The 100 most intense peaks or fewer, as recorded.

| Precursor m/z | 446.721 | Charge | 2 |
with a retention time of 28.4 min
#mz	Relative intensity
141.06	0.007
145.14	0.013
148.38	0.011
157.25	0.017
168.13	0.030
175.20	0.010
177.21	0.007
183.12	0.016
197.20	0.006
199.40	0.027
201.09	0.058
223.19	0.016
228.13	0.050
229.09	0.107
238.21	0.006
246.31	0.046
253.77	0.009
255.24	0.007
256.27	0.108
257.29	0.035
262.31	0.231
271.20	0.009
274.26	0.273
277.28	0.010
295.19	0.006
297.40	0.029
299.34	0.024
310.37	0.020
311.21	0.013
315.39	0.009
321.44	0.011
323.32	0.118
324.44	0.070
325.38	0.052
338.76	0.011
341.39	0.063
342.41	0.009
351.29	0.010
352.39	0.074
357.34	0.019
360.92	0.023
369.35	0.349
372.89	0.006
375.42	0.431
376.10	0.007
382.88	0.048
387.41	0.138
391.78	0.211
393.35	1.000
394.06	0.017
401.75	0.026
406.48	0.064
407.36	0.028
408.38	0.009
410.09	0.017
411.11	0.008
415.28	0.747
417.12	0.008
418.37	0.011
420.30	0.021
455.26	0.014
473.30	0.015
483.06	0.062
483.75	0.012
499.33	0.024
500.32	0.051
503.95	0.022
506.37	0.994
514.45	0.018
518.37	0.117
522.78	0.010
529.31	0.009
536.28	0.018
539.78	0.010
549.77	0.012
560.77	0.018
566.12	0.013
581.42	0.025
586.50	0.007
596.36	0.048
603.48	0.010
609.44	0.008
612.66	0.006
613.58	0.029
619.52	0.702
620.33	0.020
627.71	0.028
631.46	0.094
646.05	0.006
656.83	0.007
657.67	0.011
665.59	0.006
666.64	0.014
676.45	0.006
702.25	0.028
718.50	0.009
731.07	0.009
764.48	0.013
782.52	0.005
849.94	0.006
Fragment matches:
246.31 a2
256.27 b2-H2O
262.31 y2
274.26 b2
360.92 y6++
369.35 b3-H2O
375.42 y3
387.41 b3
500.32 b4-H2O
506.37 y4
518.37 b4
613.58 b5-H2O
619.52 y5
620.33 y5 iso1
631.46 b5
Ranking:
1) [+57.0215]-DTLMISR, low
2) D[+57.0215]TLMISR, very low
The site of the modification is ambiguous.
Precursor neutral mass: 891.427 Da

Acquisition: Organism: Homo sapiens. Sample details: material: cerebrospinal fluid; clinical group: pneumococcal meningitis; time: hospital admission, before antibiotics. enzyme=trypsin. Acquisition: CID on LTQ Orbitrap. Fragment masses are of low resolution, good to about 0.5 m/z.